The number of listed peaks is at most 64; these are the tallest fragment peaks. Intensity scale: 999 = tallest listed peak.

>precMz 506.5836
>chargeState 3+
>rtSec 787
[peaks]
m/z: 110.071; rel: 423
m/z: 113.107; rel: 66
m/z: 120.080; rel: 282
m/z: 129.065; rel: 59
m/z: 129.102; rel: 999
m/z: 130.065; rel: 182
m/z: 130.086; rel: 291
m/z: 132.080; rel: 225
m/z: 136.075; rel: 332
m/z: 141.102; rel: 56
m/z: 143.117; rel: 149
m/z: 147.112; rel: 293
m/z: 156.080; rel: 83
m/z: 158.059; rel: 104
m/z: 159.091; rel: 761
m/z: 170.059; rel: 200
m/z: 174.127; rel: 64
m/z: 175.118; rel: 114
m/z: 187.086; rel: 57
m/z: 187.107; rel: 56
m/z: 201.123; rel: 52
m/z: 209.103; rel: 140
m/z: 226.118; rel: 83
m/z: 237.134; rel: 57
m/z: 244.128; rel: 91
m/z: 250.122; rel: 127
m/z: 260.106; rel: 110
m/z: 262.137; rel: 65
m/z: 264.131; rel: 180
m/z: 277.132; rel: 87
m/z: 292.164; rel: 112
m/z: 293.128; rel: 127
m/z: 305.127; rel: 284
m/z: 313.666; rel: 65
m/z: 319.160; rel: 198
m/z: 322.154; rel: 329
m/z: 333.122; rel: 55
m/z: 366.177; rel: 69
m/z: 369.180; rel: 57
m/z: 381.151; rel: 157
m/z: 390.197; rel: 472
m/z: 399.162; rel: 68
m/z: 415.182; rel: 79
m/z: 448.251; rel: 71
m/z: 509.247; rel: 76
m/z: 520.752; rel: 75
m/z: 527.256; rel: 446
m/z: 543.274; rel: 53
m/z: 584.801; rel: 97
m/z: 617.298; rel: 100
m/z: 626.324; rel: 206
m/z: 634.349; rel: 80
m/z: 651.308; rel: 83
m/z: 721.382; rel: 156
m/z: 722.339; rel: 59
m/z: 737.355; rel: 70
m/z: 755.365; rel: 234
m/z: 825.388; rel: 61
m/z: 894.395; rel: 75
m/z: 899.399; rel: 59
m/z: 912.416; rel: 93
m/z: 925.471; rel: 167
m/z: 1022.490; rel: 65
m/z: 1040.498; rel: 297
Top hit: WYKDGIEVHAGDK (99%)
Chemical formula: C69H100N18O21
Monoisotopic mass: 1516.7310 Da
Bond coverage: 10 of 12
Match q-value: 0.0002
Source protein: Titin (Ttn, A2ASS6)
Residues: 2213-2225
Annotated peaks:
y1-H2O: 129.102
imm. W: 159.091
y4: 390.197
y5: 527.256
imm. H: 110.071
imm. Y: 136.075
a2: 322.154
y10: 1040.498
y1: 147.112
y1-NH3: 130.086
y7: 755.365
y6: 626.324
y3: 319.160
y5++: 264.131
y9: 925.471
internal HAGD: 381.151
internal HA: 209.103
internal YK: 292.164
y11++: 584.801
y2-H2O: 244.128
internal DGIE: 415.182
y5-H2O: 509.247
y10++: 520.752
y7-H2O: 737.355
internal EVH: 366.177
y10-H2O: 1022.490
y6++: 313.666
y2: 262.137
internal AG: 129.065
y7-H2O++: 369.180
internal VH: 237.134

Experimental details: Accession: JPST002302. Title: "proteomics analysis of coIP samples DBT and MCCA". The sample derives from Mus musculus. The sample: genotype: wild type; treatment: anti-MCCA antibody pull-down. Digestion was done with trypsin. The fragmentation method was HCD, and the measurements were made on Q Exactive.